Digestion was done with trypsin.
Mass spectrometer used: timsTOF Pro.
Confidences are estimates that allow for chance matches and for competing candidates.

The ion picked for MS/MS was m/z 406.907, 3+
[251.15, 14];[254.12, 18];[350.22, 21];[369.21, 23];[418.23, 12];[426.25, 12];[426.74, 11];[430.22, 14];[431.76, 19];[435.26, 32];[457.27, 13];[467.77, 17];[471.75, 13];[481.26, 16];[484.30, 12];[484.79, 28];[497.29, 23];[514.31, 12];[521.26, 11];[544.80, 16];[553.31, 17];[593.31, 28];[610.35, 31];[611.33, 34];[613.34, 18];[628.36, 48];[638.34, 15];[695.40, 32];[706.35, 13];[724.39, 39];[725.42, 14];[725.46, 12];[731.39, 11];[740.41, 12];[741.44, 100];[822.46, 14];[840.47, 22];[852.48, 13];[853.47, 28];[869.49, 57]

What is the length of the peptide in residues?
Length: 10 residues.

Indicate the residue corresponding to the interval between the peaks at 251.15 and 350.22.
Peak-to-peak difference 99.07; matches valine (V), residue mass 99.07.

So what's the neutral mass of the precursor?
A neutral mass of 1217.699 Da follows from (m/z − 1.00728) × 3.

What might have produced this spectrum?
LHVQLNRPNK
Confidence in the match: 99%
Lower-ranked matches: n/a

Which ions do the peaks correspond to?
- y_6, 741.44
- y_7, 869.49
- y_5, 628.36
- y_5-17, 611.33
- y_7^2, 435.26
- y_8^2, 484.79
- y_4-17, 497.29
- y_9^3, 369.21
- b_3, 350.22
- y_9^2, 553.31
- y_9-17^2, 544.80
- b_2, 251.15
- y_7-17, 852.48
- y_4, 514.31
- y_7-17^2, 426.74